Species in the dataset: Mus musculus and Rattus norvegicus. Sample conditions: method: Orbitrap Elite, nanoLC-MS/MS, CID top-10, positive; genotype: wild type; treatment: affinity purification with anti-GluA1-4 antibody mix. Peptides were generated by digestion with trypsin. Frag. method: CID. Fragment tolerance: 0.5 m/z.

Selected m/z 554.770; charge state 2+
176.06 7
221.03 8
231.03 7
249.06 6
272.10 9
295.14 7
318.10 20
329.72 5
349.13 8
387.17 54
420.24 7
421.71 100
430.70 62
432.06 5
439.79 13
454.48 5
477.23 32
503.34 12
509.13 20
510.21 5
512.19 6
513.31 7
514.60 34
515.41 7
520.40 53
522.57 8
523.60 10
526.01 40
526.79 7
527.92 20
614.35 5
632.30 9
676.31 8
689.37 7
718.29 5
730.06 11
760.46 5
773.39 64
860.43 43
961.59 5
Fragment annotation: 349.13 y3, 420.24 y4, 477.23 y5, 676.31 y7, 773.39 y8, 387.17 y8++, 860.43 y9, 430.70 y9++, 961.59 y10, 249.06 b2, 632.30 b6, 689.37 b7, 760.46 b8, 329.72 y7-H2O++, 421.71 y9-H2O++, 231.03 b2-H2O, 318.10 b3-H2O, 614.35 b6-H2O, 221.03 a2
First choice: FTSPQAGASSR (99%)
Mods: none
Theoretical neutral mass: 1107.5309 Da
Explained intensity: 61%
Order not shown by the fragments: Q5-A6, S9-R11